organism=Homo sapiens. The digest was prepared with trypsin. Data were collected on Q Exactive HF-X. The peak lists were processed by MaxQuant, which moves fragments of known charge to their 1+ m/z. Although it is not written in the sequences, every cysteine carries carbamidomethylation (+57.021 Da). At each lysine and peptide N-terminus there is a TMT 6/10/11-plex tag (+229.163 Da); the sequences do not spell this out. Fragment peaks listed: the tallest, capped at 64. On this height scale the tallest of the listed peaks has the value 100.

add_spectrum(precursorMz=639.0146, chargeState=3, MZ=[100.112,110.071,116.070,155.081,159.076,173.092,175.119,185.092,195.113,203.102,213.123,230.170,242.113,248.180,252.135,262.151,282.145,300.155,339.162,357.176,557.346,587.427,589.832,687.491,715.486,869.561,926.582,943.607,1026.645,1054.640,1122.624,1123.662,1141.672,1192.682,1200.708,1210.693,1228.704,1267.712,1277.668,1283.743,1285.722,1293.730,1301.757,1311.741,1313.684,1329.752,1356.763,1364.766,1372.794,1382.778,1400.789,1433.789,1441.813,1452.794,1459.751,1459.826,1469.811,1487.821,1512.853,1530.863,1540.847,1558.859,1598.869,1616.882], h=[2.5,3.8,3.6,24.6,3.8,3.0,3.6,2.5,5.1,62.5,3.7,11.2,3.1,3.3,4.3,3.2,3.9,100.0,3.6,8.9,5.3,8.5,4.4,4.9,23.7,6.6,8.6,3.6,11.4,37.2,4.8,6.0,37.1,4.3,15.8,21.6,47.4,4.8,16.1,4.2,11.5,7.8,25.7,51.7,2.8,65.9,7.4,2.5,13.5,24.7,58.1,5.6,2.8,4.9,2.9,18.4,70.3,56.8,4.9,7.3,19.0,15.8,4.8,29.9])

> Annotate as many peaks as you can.
m/z 155.081: internal-PG
m/z 159.076: internal-AS
m/z 173.092: internal-TA
m/z 185.092: y2-H2O
m/z 195.113: internal-PP
m/z 203.102: y2
m/z 230.170: intact tag
m/z 252.135: internal-GPP
m/z 282.145: y3-H2O
m/z 300.155: y3
m/z 357.176: y4
m/z 587.427: b1
m/z 687.491: a2
m/z 715.486: b2
m/z 869.561: b4
m/z 926.582: b5
m/z 1026.645: a6
m/z 1054.640: b6
m/z 1123.662: b7-H2O
m/z 1141.672: b7
m/z 1200.708: a8
m/z 1210.693: b8-H2O
m/z 1228.704: b8
m/z 1301.757: a9
m/z 1311.741: b9-H2O
m/z 1329.752: b9
m/z 1372.794: a10
m/z 1382.778: b10-H2O
m/z 1400.789: b10
m/z 1459.826: a11
m/z 1469.811: b11-H2O
m/z 1487.821: b11
m/z 1530.863: a12
m/z 1540.847: b12-H2O
m/z 1558.859: b12

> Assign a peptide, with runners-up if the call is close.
{"KQPGGQSSTASAGPPS": "99%"}

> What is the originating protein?
Pancreatic progenitor cell differentiation and proliferation factor (PPDPF, Q9H3Y8), residues 99 to 114.